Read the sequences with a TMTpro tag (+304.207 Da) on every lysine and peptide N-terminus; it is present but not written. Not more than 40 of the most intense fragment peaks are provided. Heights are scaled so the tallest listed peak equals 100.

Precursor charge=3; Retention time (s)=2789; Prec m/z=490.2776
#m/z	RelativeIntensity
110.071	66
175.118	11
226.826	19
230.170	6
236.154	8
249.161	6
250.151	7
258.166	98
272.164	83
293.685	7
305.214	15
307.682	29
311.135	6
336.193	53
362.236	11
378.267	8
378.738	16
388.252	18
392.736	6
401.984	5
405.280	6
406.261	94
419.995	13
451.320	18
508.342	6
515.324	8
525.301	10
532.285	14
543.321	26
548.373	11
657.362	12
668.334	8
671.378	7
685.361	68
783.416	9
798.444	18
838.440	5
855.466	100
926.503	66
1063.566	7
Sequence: THAGIEQAIS(-18.01)R (50%); else THAGIE(-18.01)QAISR (40%)
Same sequence; the site is what is uncertain.
Precursor neutral mass: 1467.811 Da
Fragment assignments, assuming the first: 175.118: y1 +R; 685.361: y6; 798.444: y7 +I; 855.466: y8 +G; 926.503: y9 +A; 1063.566: y10 +H; 532.285: y10++; 406.261: b1 +T; 543.321: b2 +H; 272.164: b2++; 307.682: b3++ +A; 671.378: b4 +G; 336.193: b4++; 392.736: b5++ +I; 668.334: y6-NH3; 838.440: y8-NH3; 378.267: a1; 515.324: a2; 110.071: Imm-H; 305.214: cleaved tag

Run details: The protease here was trypsin. Analysis was carried out on Orbitrap Fusion Lumos.